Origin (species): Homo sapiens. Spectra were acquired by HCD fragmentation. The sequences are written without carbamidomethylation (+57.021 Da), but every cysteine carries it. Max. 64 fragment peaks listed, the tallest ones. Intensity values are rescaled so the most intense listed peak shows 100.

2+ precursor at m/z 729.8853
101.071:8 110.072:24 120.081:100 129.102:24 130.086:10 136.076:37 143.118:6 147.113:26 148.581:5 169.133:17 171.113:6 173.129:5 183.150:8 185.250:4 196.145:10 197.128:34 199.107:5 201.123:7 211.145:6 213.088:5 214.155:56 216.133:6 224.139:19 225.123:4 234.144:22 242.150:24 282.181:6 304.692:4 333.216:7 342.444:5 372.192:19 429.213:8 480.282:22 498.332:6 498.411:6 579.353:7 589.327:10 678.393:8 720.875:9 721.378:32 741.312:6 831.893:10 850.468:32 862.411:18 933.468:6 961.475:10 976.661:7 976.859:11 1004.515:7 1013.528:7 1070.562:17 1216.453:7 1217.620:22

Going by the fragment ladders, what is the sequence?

Neutral mass 1457.756 Da (precursor m/z 729.8853, 2+).

y series from the C-terminal end, starting value H2O + H+ (19.018):
y1 147.113: +128.095 = K
y2 234.144: +87.031 = S
y3 333.216: +99.072 = V
y4 480.282: +147.066 = F
y5 579.353: +99.071 = V
y 850.468: +271.115 = possibly D + R (order not shown)
y 1013.528: +163.060 = Y
y 1070.562: +57.034 = G
y 1217.620: +147.058 = F
How far from the last y ion to MH+? 241.14 = possibly L/I + Q (order not shown)

These steps get as far as (241.14 Da)FGY(271.115 Da)VFVSK, leaving the gaps open.

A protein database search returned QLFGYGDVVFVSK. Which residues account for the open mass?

241.14 Da is QL, whose residues add up to 241.143.
271.115 Da is GDV, whose residues add up to 271.117.
Peptide mass: 1457.755 Da (calculated).

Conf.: confident, 99%
Peak labels: y1 (147.113) | y2 (234.144) | y3 (333.216) | y4 (480.282) | y5 (579.353) | y8 (850.468) | y9 (1013.528) | y10 (1070.562) | y11 (1217.620) | b2 (242.150) | y1-18 (129.102) | y1-17 (130.086) | y2-18 (216.133) | b2-18 (224.139) | b2-17 (225.123) | b3-17 (372.192) | b4-17 (429.213) | b8-18 (862.411) | b9-18 (961.475) | a1 (101.071) | a2 (214.155) | p-18(2+) (720.875) | p-17(2+) (721.378) | immonium F (120.081) | immonium Y (136.076)